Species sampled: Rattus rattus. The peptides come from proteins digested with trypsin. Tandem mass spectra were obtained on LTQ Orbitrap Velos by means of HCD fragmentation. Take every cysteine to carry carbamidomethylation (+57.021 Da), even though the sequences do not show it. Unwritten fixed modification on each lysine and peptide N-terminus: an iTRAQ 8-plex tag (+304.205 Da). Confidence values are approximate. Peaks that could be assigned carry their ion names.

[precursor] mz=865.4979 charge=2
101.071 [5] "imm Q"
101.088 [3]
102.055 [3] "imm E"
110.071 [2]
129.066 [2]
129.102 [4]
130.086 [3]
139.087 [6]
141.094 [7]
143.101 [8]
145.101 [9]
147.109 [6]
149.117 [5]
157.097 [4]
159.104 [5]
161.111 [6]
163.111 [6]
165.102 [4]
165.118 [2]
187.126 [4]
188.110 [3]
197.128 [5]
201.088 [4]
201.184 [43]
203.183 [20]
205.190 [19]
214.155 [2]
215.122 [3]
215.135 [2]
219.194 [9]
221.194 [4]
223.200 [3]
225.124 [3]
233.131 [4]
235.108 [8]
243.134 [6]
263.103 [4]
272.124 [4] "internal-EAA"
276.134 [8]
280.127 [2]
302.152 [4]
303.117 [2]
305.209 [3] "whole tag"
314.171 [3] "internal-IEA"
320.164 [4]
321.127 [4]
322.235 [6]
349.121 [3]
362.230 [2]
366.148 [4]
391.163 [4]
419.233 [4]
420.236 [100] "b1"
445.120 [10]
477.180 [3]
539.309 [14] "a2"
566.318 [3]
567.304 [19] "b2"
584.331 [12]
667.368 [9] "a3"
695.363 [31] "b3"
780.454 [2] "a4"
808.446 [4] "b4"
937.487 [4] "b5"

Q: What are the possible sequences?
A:
1) DFQIEAAISK (secure, 98%)

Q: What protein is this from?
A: Very long-chain specific acyl-CoA dehydrogenase, mitochondrial (Acadvl, P45953, Rattus norvegicus), residues 410 to 419.

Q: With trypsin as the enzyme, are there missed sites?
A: Count: 0.

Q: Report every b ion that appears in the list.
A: b1, b2, b3, b4 and b5.